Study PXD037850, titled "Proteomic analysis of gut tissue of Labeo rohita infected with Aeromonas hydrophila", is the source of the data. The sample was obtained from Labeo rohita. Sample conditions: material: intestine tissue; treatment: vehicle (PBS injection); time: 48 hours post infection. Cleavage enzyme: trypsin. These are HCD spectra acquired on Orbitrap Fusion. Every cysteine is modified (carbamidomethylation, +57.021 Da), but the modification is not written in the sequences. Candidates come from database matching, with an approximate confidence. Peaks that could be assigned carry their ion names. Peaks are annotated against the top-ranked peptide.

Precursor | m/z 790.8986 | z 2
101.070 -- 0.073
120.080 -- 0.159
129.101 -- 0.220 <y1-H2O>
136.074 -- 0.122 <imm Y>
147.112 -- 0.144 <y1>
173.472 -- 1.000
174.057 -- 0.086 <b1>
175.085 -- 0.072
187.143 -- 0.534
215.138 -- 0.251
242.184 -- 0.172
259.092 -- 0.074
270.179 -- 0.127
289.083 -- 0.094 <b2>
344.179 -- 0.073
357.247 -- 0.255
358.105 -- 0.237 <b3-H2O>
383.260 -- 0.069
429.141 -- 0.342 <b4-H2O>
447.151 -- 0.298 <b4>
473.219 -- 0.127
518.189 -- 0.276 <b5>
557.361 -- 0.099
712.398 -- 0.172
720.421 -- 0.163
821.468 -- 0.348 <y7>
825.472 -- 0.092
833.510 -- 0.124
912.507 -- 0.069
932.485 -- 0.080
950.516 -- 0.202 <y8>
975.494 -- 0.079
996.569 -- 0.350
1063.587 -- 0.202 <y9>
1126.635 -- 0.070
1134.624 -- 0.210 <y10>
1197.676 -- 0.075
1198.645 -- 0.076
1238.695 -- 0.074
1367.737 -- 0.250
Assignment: (+42.01)-MDSAALEPTLYTVK (0.98)
Modified residues: acetylation on the N-terminus
Monoisotopic mass: 1579.7804 Da
Mass error: +1.4 ppm
From protein: Coatomer subunit zeta (ROHU_005934, A0A498MY19)
Measured neutral mass: 1579.783 Da